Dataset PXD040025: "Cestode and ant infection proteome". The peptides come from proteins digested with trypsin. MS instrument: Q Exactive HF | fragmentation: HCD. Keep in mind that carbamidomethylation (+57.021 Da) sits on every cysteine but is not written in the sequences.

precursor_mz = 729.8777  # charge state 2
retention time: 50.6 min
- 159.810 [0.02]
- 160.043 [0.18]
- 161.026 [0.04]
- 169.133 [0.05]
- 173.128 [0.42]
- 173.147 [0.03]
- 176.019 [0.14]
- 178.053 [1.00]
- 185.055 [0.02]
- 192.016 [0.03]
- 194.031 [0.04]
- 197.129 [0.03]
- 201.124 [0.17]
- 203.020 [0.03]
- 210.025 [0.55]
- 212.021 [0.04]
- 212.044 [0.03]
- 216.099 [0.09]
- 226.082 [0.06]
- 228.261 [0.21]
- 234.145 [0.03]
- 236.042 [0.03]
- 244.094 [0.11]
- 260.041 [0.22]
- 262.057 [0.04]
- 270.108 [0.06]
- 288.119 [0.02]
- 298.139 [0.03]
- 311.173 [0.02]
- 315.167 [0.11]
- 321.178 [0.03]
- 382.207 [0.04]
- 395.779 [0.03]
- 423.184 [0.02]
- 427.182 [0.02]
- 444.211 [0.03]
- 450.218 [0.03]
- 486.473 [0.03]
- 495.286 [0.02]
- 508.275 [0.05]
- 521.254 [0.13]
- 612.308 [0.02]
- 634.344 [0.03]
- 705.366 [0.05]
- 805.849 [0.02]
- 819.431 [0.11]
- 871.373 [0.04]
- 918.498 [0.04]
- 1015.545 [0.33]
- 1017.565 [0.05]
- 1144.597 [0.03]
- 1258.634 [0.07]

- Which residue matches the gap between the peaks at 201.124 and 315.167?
  Gap 114.043: asparagine (N), residue mass 114.043.

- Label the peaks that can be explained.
  y_2 +SK = 234.145 | y_3 +S = 321.178 | y_4 +E = 450.218 | y_5 +A = 521.254 | y_6 +I = 634.344 | y_8 +NA = 819.431 | y_9 +V = 918.498 | y_10 +P = 1015.545 | y_10++ = 508.275 | y_11 +E = 1144.597 | y_12 +N = 1258.634 | b_2 +TV = 201.124 | b_3 +N = 315.167 | b_4 +E = 444.211 | b_3-NH3 = 298.139 | b_4-NH3 = 427.182 | a_2 = 173.128 | int AES-H2O = 270.108 | int AES = 288.119 | int PVN = 311.173 | int PVNA = 382.207

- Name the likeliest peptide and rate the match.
  TVNEPVNAIAESSK
P(correct): 99%

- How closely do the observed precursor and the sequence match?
  +3.2 ppm, based on a calculated m/z of 729.8754.

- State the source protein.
  Eukaryotic translation initiation factor 4H-like (LOC112451820, A0A6J1PDY7, Temnothorax curvispinosus), residues 96 to 109 (shared; other genes: 1).

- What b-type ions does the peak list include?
  b2, b3 and b4.

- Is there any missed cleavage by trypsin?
  Zero.